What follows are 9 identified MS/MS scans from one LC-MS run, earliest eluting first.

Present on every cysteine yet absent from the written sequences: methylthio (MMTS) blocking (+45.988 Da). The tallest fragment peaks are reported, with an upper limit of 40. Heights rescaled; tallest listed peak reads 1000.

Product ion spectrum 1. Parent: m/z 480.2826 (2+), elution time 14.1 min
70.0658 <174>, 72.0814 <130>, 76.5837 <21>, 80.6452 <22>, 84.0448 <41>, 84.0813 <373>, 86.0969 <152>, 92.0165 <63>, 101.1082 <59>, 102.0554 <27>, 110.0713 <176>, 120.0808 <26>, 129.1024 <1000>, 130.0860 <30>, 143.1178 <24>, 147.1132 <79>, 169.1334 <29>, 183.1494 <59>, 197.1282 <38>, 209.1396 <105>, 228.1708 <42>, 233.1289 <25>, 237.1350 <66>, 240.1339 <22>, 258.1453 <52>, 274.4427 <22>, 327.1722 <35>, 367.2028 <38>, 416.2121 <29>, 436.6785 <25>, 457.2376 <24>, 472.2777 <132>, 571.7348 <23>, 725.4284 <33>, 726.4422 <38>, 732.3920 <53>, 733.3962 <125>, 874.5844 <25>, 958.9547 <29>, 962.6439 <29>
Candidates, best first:
#1 KVPYPVEK - 90%
What each peak is:
- y1, 147.1132
- y4, 472.2777
- y6, 732.3920
- b2, 228.1708
- y1-18, 129.1024
- y1-17, 130.0860
- y2-18, 258.1453
- a1, 101.1082
- P immonium, 70.0658
- V immonium, 72.0814
- E-18 immonium, 84.0448
- K-17 immonium, 84.0813
- E immonium, 102.0554

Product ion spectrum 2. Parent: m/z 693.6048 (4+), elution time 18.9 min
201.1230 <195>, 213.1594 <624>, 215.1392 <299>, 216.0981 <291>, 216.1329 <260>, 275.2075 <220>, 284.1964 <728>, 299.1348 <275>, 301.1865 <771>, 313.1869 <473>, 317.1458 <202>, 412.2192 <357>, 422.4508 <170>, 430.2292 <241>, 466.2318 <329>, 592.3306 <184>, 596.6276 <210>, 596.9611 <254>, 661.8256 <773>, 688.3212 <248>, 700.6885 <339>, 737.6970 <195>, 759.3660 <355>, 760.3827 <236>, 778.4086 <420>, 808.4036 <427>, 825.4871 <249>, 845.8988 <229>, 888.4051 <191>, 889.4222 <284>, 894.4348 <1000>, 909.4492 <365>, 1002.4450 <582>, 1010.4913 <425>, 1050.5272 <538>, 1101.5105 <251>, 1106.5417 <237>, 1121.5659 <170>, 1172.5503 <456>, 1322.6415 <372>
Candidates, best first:
#1 ISQTIEPSKPPAAEPSQTTSESTEKK - 90%
What each peak is:
- y2, 275.2075
- y5, 592.3306
- y7, 808.4036
- y8, 909.4492
- y9, 1010.4913
- y12, 1322.6415
- y12^2, 661.8256
- y16^2, 845.8988
- y17^2, 894.4348
- y17^3, 596.6276
- y20^2, 1050.5272
- y20^3, 700.6885
- b2, 201.1230
- b4, 430.2292
- y21-17^2, 1106.5417
- b4-18, 412.2192
- a3, 301.1865
- int(TI), 215.1392
- int(SQ), 216.0981
- int(SK), 216.1329
- int(SQT-18), 299.1348
- int(PSK), 313.1869
- int(SQT), 317.1458
- int(PPAAE), 466.2318
- y17^3 isotope, 596.9611

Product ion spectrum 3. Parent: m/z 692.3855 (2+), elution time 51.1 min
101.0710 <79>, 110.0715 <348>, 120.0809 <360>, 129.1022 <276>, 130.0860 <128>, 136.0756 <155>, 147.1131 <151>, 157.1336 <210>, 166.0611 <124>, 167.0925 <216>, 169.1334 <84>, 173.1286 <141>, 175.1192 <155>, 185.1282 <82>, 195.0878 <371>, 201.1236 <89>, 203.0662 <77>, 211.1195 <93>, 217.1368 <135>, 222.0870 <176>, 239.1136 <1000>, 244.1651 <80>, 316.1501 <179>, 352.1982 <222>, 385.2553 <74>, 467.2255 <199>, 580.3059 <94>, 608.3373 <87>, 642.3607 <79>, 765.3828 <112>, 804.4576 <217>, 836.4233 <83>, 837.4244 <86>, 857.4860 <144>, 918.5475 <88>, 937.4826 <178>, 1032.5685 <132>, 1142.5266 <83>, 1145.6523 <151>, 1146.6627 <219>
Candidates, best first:
#1 THLDLPVFNTVK - 99%
What each peak is:
- y1, 147.1131
- y5, 608.3373
- y7, 804.4576
- y9, 1032.5685
- y10, 1145.6523
- b2, 239.1136
- b3, 352.1982
- b4, 467.2255
- b5, 580.3059
- y1-18, 129.1022
- y1-17, 130.0860
- a2, 211.1195
- int(TV-28), 173.1286
- int(TV), 201.1236
- H immonium, 110.0715
- F immonium, 120.0809

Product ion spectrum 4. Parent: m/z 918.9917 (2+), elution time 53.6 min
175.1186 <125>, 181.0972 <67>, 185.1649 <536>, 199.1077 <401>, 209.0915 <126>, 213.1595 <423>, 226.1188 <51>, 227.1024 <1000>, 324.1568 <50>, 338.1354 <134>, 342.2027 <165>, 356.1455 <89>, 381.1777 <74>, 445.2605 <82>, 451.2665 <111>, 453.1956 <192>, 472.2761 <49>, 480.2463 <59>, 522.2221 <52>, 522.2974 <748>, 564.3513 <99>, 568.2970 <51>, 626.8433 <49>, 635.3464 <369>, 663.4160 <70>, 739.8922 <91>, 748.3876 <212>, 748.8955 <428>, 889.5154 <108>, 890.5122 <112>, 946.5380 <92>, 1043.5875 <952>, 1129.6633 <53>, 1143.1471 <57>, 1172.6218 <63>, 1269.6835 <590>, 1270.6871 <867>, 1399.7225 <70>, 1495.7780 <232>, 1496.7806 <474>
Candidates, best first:
#1 VIEPEPEPGPEVIYLR - 99%
What each peak is:
- y1, 175.1186
- y3, 451.2665
- y4, 564.3513
- y5, 663.4160
- y7, 889.5154
- y8, 946.5380
- y9, 1043.5875
- y9^2, 522.2974
- y10, 1172.6218
- y11, 1269.6835
- y11^2, 635.3464
- y13, 1495.7780
- y13^2, 748.3876
- b2, 213.1595
- b3, 342.2027
- b5, 568.2970
- a2, 185.1649
- int(EP-28), 199.1077
- int(EP-18), 209.0915
- int(EP), 227.1024
- int(PEP), 324.1568
- int(EPE-18), 338.1354
- int(EPE), 356.1455
- int(PEPG), 381.1777
- int(EPEP), 453.1956
- int(PGPEV), 480.2463
- y7 isotope, 890.5122
- y11 isotope, 1270.6871

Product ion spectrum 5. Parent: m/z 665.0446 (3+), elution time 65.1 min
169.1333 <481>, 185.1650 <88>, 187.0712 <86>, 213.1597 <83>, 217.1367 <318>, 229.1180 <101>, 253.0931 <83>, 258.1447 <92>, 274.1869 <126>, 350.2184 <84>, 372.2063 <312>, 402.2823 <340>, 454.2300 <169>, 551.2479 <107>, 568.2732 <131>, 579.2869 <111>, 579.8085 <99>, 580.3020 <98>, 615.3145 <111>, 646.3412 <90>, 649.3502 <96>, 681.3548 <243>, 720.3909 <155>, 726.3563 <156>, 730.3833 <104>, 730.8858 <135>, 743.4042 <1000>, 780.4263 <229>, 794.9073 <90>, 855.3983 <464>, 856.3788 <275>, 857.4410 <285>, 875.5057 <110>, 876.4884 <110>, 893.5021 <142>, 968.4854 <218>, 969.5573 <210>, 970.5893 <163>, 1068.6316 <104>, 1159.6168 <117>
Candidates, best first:
#1 LMPAGLDNLVLIPEDVRK - 90%
What each peak is:
- y3, 402.2823
- y5, 646.3412
- y6, 743.4042
- y6^2, 372.2063
- y8, 969.5573
- y9, 1068.6316
- a2, 217.1367
- int(PAGLD), 454.2300
- int(PAGLDN), 568.2732
Looks chimeric with: VIHDNFEIVEGLMTTVHATTATQK [z=4] - b2 213.1597, b3 350.2184, b5 579.2869, y6 649.3502, b6 726.3563, b7 855.3983, y8 857.4410, b8 968.4854

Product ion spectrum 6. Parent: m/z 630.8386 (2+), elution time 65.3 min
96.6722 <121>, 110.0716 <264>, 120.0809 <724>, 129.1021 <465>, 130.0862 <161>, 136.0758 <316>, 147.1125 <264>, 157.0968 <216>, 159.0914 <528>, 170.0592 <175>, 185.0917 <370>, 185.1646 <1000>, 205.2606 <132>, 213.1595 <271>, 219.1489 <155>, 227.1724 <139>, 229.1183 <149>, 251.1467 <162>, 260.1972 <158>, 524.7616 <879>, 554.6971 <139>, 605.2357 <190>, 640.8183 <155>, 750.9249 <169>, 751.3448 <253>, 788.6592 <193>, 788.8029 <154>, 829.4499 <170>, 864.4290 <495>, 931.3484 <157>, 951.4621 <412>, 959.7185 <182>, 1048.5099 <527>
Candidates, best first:
#1 VLPSICNEVLK - 99%
What each peak is:
- y1, 147.1125
- y2, 260.1972
- y6, 751.3448
- y7, 864.4290
- y8, 951.4621
- y9, 1048.5099
- y9^2, 524.7616
- b2, 213.1595
- y1-18, 129.1021
- y1-17, 130.0862
- a2, 185.1646
- int(PS-28), 157.0968
- int(PS), 185.0917
- int(EV), 229.1183

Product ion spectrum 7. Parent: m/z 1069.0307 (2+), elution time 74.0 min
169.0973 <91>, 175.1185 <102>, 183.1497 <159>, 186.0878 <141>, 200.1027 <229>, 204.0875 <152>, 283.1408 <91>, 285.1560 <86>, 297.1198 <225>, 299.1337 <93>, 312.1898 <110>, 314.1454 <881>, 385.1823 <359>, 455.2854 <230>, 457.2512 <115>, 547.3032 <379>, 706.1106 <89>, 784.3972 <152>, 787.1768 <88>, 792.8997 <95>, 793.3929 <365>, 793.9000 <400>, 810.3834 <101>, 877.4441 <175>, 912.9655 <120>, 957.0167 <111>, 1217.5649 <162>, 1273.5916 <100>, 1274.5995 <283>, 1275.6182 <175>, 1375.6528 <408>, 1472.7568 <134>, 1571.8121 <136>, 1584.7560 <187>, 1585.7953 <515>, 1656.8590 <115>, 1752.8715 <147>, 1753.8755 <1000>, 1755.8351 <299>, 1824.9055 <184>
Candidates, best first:
#1 NAQAPAPLTGPYFFDWSVR - 90%
What each peak is:
- y1, 175.1185
- y4, 547.3032
- y10, 1273.5916
- y13, 1584.7560
- y13^2, 792.8997
- y15, 1752.8715
- b2, 186.0878
- b3, 314.1454
- b4, 385.1823
- y13-17^2, 784.3972
- b3-17, 297.1198
- int(PLT), 312.1898

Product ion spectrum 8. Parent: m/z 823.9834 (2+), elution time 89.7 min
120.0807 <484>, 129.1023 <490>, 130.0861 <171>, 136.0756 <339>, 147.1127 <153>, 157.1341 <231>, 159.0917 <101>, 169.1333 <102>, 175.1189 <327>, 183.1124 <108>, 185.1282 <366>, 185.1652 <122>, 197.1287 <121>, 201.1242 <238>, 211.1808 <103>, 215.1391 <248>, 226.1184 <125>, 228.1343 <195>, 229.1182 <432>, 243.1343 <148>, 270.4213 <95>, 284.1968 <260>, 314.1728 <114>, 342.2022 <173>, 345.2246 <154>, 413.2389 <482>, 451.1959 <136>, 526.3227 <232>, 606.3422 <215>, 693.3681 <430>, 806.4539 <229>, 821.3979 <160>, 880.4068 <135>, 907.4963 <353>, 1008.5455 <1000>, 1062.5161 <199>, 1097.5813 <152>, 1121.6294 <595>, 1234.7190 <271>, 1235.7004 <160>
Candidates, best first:
#1 ALVEILTTLSNFGIR - 90%
What each peak is:
- y1, 175.1189
- y3, 345.2246
- y6, 693.3681
- y7, 806.4539
- y8, 907.4963
- y9, 1008.5455
- y10, 1121.6294
- y11, 1234.7190
- b2, 185.1282
- b3, 284.1968
- b4, 413.2389
- b5, 526.3227
- a2, 157.1341
- int(LS-18), 183.1124
- int(LT-18), 197.1287
- int(LS), 201.1242
- int(LT), 215.1391
- int(VE), 229.1182
- int(EI), 243.1343
- int(LVE), 342.2022
- F immonium, 120.0807

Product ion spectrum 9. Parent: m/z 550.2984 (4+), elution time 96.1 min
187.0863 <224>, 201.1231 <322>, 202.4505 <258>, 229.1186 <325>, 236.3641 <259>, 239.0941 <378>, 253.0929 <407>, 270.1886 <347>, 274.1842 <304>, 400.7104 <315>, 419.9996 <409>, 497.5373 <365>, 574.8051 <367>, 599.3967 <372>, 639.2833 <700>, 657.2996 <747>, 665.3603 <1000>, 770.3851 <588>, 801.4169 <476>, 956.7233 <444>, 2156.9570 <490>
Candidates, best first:
#1 HDLGSFLVEALSKPEHYKK - 90%
What each peak is:
- y6, 801.4169
- y11^2, 665.3603
- b2, 253.0929
- b6, 657.2996
- b7, 770.3851
- b6-18, 639.2833
- int(LS), 201.1231
- int(DL), 229.1186

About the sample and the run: Species sampled: Diaphorina citri. Proteins were subjected to digestion with trypsin. Instrument used: Q Exactive.